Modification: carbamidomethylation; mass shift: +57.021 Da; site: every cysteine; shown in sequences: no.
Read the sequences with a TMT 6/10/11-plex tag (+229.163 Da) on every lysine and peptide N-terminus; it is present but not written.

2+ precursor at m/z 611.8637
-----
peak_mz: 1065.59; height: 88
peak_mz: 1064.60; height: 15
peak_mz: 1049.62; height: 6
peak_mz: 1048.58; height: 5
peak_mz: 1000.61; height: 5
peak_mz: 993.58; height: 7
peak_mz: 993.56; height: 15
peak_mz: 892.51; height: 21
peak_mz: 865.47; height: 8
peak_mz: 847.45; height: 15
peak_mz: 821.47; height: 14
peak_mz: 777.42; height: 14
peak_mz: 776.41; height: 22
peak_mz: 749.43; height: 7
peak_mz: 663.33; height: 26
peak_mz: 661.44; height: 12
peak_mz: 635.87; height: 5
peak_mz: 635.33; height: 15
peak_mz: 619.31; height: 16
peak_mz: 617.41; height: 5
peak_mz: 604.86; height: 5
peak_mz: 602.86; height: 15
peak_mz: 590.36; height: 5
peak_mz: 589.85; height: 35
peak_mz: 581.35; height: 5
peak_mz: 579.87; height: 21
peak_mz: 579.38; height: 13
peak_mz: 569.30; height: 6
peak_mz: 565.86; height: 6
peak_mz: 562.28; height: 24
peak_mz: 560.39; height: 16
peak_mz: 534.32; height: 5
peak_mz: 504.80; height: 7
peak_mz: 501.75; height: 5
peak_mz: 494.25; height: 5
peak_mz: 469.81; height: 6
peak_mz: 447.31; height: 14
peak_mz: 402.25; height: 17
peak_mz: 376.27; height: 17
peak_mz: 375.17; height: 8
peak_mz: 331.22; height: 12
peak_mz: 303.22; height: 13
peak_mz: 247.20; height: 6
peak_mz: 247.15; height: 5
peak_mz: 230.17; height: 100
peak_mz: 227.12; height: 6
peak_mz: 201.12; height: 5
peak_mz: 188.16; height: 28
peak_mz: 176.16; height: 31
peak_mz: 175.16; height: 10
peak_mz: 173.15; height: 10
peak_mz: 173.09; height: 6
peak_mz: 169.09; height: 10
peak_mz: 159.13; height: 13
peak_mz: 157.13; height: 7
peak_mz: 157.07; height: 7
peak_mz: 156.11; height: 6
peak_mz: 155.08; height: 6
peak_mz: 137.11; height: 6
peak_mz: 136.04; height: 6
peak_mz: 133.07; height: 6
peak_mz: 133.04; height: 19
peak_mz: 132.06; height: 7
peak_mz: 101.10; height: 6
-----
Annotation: y1 +K 376.27, y2 +A 447.31, y3 +L 560.39, y4 +T 661.44, y5 +C 821.47, y6 +A 892.51, b1 +T 331.22, b2 +A 402.25, b3 +C 562.28, b4 +T 663.33, b5 +L 776.41, b6 +A 847.45, a1 303.22, a4 635.33, prec-H2O++ 602.86, internal CTL 375.17, tag ion 230.17
Assignment: TACTLAK, secure, 99%
Mods: only the fixed ones | Formula: C47[13C]8H97N11[15N]2O15S | Theoretical neutral mass: 1221.7157 Da | Error: -2.3 ppm | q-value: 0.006 | Observed mass: 1221.713 Da | Stretches of unproven order: none

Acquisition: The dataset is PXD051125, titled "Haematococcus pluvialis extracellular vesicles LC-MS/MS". Experimental condition: organism: Haematococcus pluvialis; material: extracellular vesicles from culture medium; treatment: high light (350 µmol/m2/s) and sodium acetate (45 mM) stress; extract: exosome protein extraction kit, tryptic peptides; method: TMT labelling, HPLC fractionation, LC-MS/MS. Digestion of the proteins employed trypsin.